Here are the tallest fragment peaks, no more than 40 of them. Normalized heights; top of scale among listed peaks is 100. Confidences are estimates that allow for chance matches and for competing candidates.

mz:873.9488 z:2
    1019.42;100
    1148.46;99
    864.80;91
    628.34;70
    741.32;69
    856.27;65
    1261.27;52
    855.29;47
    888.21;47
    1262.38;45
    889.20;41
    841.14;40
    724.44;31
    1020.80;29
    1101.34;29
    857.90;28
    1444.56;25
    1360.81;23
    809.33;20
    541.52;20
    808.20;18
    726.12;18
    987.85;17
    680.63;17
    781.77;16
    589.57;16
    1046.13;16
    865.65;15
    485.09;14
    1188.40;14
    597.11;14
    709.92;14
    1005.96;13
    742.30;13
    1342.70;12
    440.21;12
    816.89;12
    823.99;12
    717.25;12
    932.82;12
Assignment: EGLSVLEMFISTHGAR
Confidence in the match: secure, 99%
Modifications: none; Formula: C76H123N21O24S; Calculated monoisotopic mass: 1745.8771 Da; Backbone bonds with an ion: 11 of 15; Observed mass: 1745.883 Da; Residues the ladder does not order: G2-L3, S11-T12, G14-R16
Annotation:
    1019.42;100 <y9>
    1148.46;99 <y10>
    864.80;91 <precursor-H2O^2+>
    628.34;70 <y6>
    741.32;69 <y7>
    856.27;65 <none>
    1261.27;52 <y11>
    855.29;47 <none>
    888.21;47 <y8>
    1262.38;45 <y11 iso1>
    889.20;41 <none>
    841.14;40 <none>
    724.44;31 <y13^2+>
    1020.80;29 <none>
    1101.34;29 <b10-H2O>
    857.90;28 <none>
    1444.56;25 <b13>
    1360.81;23 <y12>
    809.33;20 <y15^2+>
    541.52;20 <none>
    808.20;18 <none>
    726.12;18 <none>
    987.85;17 <none>
    680.63;17 <y12^2+>
    781.77;16 <none>
    589.57;16 <none>
    1046.13;16 <none>
    865.65;15 <none>
    485.09;14 <none>
    1188.40;14 <b11-H2O>
    597.11;14 <none>
    709.92;14 <none>
    1005.96;13 <none>
    742.30;13 <y7 iso1>
    1342.70;12 <y12-H2O>
    440.21;12 <y4>
    816.89;12 <none>
    823.99;12 <none>
    717.25;12 <none>
    932.82;12 <none>

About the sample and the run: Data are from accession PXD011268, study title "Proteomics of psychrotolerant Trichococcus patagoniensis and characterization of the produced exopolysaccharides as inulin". organism=Trichococcus patagoniensis. Sample details: strain: DSM 18806T; material: cells; treatment: growth at 30 °C; extract: French press lysate, in-gel tryptic digest; fraction: gel slice a. Enzyme: trypsin. Spectra were acquired by CID fragmentation; the instrument was LTQ Orbitrap. Fragment masses are of low resolution, good to about 0.5 m/z.